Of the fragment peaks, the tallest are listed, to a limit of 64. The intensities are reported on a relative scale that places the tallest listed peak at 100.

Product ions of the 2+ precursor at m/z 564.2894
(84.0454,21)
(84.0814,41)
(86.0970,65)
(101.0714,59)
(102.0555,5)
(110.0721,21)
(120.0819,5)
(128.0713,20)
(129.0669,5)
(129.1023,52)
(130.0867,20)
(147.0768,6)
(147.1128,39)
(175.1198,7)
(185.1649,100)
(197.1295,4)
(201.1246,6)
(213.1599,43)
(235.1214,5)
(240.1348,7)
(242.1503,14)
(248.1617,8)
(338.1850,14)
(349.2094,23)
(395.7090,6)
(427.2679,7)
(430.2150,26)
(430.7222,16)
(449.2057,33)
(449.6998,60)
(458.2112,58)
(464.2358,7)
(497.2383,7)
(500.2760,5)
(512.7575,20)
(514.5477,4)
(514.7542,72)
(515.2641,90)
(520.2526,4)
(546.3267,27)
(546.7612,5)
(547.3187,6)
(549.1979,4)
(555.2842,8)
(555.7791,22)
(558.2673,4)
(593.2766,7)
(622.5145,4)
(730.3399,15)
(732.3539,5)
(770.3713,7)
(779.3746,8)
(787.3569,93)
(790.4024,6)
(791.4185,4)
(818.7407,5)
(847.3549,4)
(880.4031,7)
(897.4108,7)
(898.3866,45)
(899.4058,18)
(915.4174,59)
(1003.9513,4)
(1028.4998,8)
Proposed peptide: VLQGHEDTTK
Posterior probability: 0.99
Modifications: none
Formula: C47H78N14O18
Monoisotopic mass: 1126.5619 Da
Precursor mass error: +2.1 ppm
Explained intensity: 73%
Cleavages seen: 9 of 9
From protein: TBC1 domain family member 8 (TBC1D8, O95759)
Location: 790-799
Neutral mass: 1126.564 Da
Order taken from the database: none
Marked peaks: 185.1649 [a2] | 787.3569 [y7] | 514.7542 [y9++] | 86.0970 [imm(L/I)] | 449.6998 [y8-NH3++] | 101.0714 [imm(Q)] | 915.4174 [y8] | 458.2112 [y8++] | 129.1023 [y1-H2O] | 898.3866 [y8-NH3] | 213.1599 [b2] | 84.0814 [imm(K-NH3)] | 147.1128 [y1] | 449.2057 [y8-H2O++] | 349.2094 [y3] | 555.7791 [p-NH3++] | 84.0454 [imm(E-H2O)] | 110.0721 [imm(H)] | 130.0867 [y1-NH3] | 730.3399 [y6] | 242.1503 [LQ internal] | 555.2842 [p-H2O++] | 248.1617 [y2] | 1028.4998 [y9] | 779.3746 [b7] | 897.4108 [y8-H2O] | 593.2766 [y5] | 464.2358 [y4] | 102.0555 [imm(E)]

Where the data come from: Species of origin: Homo sapiens. Spectra were acquired by HCD fragmentation.